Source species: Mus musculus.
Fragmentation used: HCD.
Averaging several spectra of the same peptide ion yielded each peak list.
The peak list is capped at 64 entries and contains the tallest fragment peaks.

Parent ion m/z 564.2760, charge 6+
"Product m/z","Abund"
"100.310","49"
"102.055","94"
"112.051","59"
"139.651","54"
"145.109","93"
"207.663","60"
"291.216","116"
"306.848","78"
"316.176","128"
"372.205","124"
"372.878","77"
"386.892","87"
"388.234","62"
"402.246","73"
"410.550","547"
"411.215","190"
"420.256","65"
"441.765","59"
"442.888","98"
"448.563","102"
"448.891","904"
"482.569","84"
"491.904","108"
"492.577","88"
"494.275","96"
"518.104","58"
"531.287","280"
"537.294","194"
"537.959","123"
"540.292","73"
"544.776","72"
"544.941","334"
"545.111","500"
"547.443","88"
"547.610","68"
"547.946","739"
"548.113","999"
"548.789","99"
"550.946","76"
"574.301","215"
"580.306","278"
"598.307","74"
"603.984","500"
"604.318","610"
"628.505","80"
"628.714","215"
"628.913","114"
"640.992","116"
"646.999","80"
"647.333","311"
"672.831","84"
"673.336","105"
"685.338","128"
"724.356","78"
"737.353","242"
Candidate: [iTRAQ4plex]-ERDK[iTRAQ4plex]EVS[Phospho]DDEAEEK[iTRAQ4plex]EEK[iTRAQ4plex]EEEK[iTRAQ4plex]
P(correct): 0.99
Modifications: an iTRAQ 4-plex tag on the N-terminus, an iTRAQ 4-plex tag on K4, phosphorylation on S7, an iTRAQ 4-plex tag on K14, an iTRAQ 4-plex tag on K17 and an iTRAQ 4-plex tag on K21 | Share of listed intensity explained: 48% | Bonds covered: 10 of 20 | From protein: Heat shock protein HSP 90-alpha (Hsp90aa1, P07901)
Peak labels: y1 291.216; y2 420.256; y6^2 540.292; y8^3 494.275; y9^3 537.294; y10^3 580.306; y11^3 603.984; y12^3 646.999; y13^3 685.338; b5^3 316.176; y2-H2O 402.246; y3-H2O 531.287; b9-H3PO4^2 672.831; b10-H3PO4^2 737.353; p-H3PO4^6 547.946; imm E 102.055; whole tag 145.109; p-H3PO4^6 13C 548.113; y11^3 13C 604.318; b9-H3PO4^2 13C 673.336